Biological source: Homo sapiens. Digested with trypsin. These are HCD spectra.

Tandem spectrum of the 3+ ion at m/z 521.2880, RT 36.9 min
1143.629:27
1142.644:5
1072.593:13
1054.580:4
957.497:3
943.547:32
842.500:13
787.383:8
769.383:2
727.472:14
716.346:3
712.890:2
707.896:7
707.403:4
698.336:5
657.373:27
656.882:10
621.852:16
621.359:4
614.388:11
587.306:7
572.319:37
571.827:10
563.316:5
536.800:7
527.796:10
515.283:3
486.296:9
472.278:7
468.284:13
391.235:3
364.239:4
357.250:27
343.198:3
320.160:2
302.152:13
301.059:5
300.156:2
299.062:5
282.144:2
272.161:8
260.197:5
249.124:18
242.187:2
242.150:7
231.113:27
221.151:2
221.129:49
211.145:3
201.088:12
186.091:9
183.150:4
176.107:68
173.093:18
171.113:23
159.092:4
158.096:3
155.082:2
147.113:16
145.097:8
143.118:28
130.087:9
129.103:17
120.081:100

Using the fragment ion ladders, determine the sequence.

Precursor m/z = 521.2880, charge = 3+, neutral mass = 1560.842 Da.

y ions read from the C-terminal end; the starting point is water plus a proton (19.018):
y1 147.113: +128.095 = K
y2 260.197: +113.084 = L/I
y3 357.250: +97.053 = P
y4 486.296: +129.046 = E
y5 614.388: +128.092 = K
y6 727.472: +113.084 = L/I
y7 842.500: +115.028 = D
y8 943.547: +101.047 = T
y9 1072.593: +129.046 = perhaps E
y10 1143.629: +71.036 = A
MH+ minus the last y ion: 418.22 = an unread stretch

We read the b series from the N-terminus, starting from a proton (1.007):
b2 249.124: +248.117 = possibly F + T
b3 320.160: +71.036 = A

Given the precursor mass, the b ion at 320.160 and the y ion at 1143.629 break bonds that are 99.07 apart: V

Partial sequence: [248.117]AVA[129.046]TDLKEPLK. L = Leu or Ile.

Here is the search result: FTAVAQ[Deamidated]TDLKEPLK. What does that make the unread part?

FT accounts for the 248.117 gap (calc. 248.116).
Q[Deamidated] accounts for the 129.046 gap (calc. 129.043).
Total: 1560.840 Da calculated, 1560.842 Da from the precursor.

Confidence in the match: 99%
Fragment matches: 120.081 is F immonium; 221.129 is a2; 572.319 is y10^2+; 943.547 is y8; 143.118 is internal AV-CO; 657.373 is y12^2+; 357.250 is y3; 231.113 is b2-H2O; 1143.629 is y10; 171.113 is internal AV; 173.093 is internal TA; 249.124 is b2; 129.103 is y1-H2O; 147.113 is y1; 621.852 is y11^2+; 727.472 is y6; 842.500 is y7; 1072.593 is y9; 302.152 is b3-H2O; 468.284 is y4-H2O; 201.088 is internal AQ[Deamidated]; 614.388 is y5; 527.796 is y9-H2O^2+; 486.296 is y4; 130.087 is y1-NH3; 145.097 is internal TA-CO; 272.161 is internal TAV; 472.278 is y8^2+; 536.800 is y9^2+; 707.896 is y13^2+; 242.150 is internal AVA; 260.197 is y2; 563.316 is y10-H2O^2+; 1054.580 is y9-H2O; 364.239 is y6^2+; 183.150 is internal PL-CO; 515.283 is prec-H2O^3+; 343.198 is internal TAVA; 211.145 is internal PL; 242.187 is y2-H2O; 155.082 is internal TA-H2O; 320.160 is b3; 300.156 is internal VAQ[Deamidated]